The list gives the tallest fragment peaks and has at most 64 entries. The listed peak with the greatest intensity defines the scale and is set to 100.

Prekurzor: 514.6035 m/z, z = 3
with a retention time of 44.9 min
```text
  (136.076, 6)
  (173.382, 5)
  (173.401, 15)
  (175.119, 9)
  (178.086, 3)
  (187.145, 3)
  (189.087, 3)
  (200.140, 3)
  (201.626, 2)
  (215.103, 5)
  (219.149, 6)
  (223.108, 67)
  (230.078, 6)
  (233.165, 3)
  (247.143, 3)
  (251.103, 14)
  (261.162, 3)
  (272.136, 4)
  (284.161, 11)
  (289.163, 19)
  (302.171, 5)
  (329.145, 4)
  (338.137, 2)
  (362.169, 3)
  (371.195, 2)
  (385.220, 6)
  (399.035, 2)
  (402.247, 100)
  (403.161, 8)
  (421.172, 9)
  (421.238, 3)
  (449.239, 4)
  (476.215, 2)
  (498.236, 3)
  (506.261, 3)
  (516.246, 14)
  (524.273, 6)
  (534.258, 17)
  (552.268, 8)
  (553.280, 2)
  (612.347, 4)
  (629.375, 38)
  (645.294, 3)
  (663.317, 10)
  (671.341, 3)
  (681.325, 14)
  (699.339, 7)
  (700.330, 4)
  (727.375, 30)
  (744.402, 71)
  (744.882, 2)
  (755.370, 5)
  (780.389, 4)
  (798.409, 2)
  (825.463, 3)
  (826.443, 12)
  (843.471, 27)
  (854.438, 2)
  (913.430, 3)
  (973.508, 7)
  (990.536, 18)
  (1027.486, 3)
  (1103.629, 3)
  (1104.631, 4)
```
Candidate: SYSTLFVDNILNR (0.99)
PTMs: none
Chemical formula: C69H108N18O22
Theoretical neutral mass: 1540.7886 Da
Precursor mass error: +0.1 ppm
Cleavages seen: 11 of 12
Order not shown by the fragments: S1-Y2
Marked peaks: y1 at 175.119 | y2 at 289.163 | y3 at 402.247 | y3²⁺ at 201.626 | y5 at 629.375 | y6 at 744.402 | y7 at 843.471 | y8 at 990.536 | y9 at 1103.629 | b2 at 251.103 | b3 at 338.137 | b5 at 552.268 | b6 at 699.339 | b7 at 798.409 | b8 at 913.430 | b9 at 1027.486 | y2-NH3 at 272.136 | y3-NH3 at 385.220 | y5-NH3 at 612.347 | y6-NH3 at 727.375 | y7-H2O at 825.463 | y7-NH3 at 826.443 | y8-NH3 at 973.508 | b4-H2O at 421.172 | b5-H2O at 534.258 | b6-H2O at 681.325 | b7-H2O at 780.389 | a2 at 223.108 | a5 at 524.273 | a6 at 671.341 | internal-ST at 189.087 | internal-VD at 215.103 | internal-FV-CO at 219.149 | internal-DN at 230.078 | internal-LF-CO at 233.165 | internal-FV at 247.143 | internal-LF at 261.162 | internal-STL-H2O at 284.161 | internal-STL at 302.171 | internal-VDN at 329.145 | internal-FVD at 362.169 | internal-STLF at 449.239 | internal-FVDN at 476.215 | Y immonium at 136.076 | y9+i at 1104.631

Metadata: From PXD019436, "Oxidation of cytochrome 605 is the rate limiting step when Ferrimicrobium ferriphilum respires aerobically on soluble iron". Sample origin: Ferrimicrobium acidiphilum DSM 19497. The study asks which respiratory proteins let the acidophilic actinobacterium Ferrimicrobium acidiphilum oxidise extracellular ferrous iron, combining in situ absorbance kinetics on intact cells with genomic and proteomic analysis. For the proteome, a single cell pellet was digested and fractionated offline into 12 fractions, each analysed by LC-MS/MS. Recorded for this sample: run type: fraction series; strain: DSM 19497; material: cells; fraction: basic reverse phase fraction 02. The protease here was trypsin. Which instrument and fragmentation? Orbitrap Fusion and HCD.